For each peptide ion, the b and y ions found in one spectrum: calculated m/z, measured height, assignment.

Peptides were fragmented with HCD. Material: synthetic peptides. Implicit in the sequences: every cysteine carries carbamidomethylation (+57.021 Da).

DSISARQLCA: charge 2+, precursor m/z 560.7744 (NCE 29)
[203.066, 13] [b2], [250.086, 45] [y2], [316.150, 5] [b3], [363.170, 3] [y3], [379.693, 4] [b7 2+], [403.182, 5] [b4],
[436.235, 3] [b8 2+], [459.745, 5] [y8 2+], [474.219, 1] [b5], [491.228, 1] [y4], [516.251, 3] [b9 2+], [630.321, 7] [b6],
[647.329, 12] [y5], [718.366, 22] [y6], [758.379, 15] [b7], [805.398, 100] [y7], [871.463, 44] [b8], [918.483, 11] [y8],
[1031.494, 2] [b9]

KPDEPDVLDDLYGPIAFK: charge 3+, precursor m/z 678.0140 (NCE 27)
[147.113, 6] [y1], [183.113, 1] [y3 2+], [226.155, 1] [b2], [288.181, 4] [y5 2+], [294.181, 10] [y2], [316.692, 1] [y6 2+],
[341.182, 1] [b3], [341.656, 1] [b6 2+], [365.218, 11] [y3], [391.190, 3] [b7 2+], [398.224, 8] [y7 2+], [447.732, 5] [b8 2+],
[454.766, 2] [y8 2+], [470.225, 9] [b4], [478.302, 1] [y4], [505.245, 6] [b9 2+], [512.279, 1] [y9 2+], [562.759, 25] [b10 2+],
[567.277, 1] [b5], [575.355, 20] [y5], [619.301, 9] [b11 2+], [632.377, 85] [y6], [682.304, 15] [b6], [700.833, 2] [b12 2+],
[729.343, 2] [b13 2+], [777.870, 1] [b14 2+], [781.373, 54] [b7], [795.440, 100] [y7], [834.412, 1] [b15 2+], [869.930, 1] [b16 2+],
[894.457, 11] [b8], [908.524, 9] [y8], [943.465, 1] [b17 2+], [1009.484, 6] [b9], [1023.551, 11] [y9], [1124.511, 45] [b10],
[1138.578, 14] [y10], [1237.595, 16] [b11], [1251.662, 1] [y11], [1400.658, 1] [b12], [1457.679, 1] [b13]

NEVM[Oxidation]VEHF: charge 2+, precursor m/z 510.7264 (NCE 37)
[166.086, 17] [y1], [244.093, 48] [b2], [303.145, 100] [y2], [343.161, 13] [b3], [389.184, 2] [y6 2+], [432.188, 34] [y3],
[490.197, 2] [b4], [531.256, 24] [y4], [678.292, 29] [y5], [777.360, 17] [y6], [906.403, 3] [y7]

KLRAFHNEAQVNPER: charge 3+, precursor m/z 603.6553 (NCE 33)
[175.119, 42] [y1], [201.111, 2] [y3 2+], [242.186, 2] [b2], [304.162, 2] [y2], [371.696, 1] [y6 2+], [377.230, 69] [b6 2+],
[398.287, 5] [b3], [401.214, 44] [y3], [434.251, 75] [b7 2+], [469.325, 3] [b4], [498.772, 100] [b8 2+], [515.257, 59] [y4],
[528.757, 1] [y9 2+], [534.291, 69] [b9 2+], [597.286, 11] [y10 2+], [598.320, 91] [b10 2+], [614.326, 73] [y5], [616.393, 13] [b5],
[647.854, 12] [b11 2+], [704.876, 12] [b12 2+], [742.384, 61] [y6], [753.452, 31] [b6], [784.390, 6] [y13 2+], [813.421, 67] [y7],
[817.924, 1] [b14 2+], [840.932, 6] [y14 2+], [867.495, 4] [b7], [942.464, 24] [y8], [996.537, 3] [b8], [1056.507, 15] [y9],
[1067.574, 4] [b9], [1195.633, 1] [b10]

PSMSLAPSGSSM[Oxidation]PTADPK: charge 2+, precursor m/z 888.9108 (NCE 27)
[147.113, 3] [y1], [185.092, 7] [b2], [244.166, 41] [y2], [316.133, 8] [b3], [359.193, 2] [y3], [403.165, 12] [b4],
[516.249, 13] [b5], [587.286, 35] [b6], [595.772, 5] [y12 2+], [628.330, 11] [y6], [631.290, 3] [y13 2+], [684.339, 1] [b7],
[771.371, 2] [b8], [862.398, 2] [y8], [915.424, 2] [b10], [1006.451, 4] [y10], [1093.483, 3] [y11], [1149.491, 4] [b12],
[1190.536, 100] [y12], [1261.573, 23] [y13], [1374.657, 4] [y14], [1418.629, 1] [b15], [1461.689, 5] [y15], [1533.656, 18] [b16]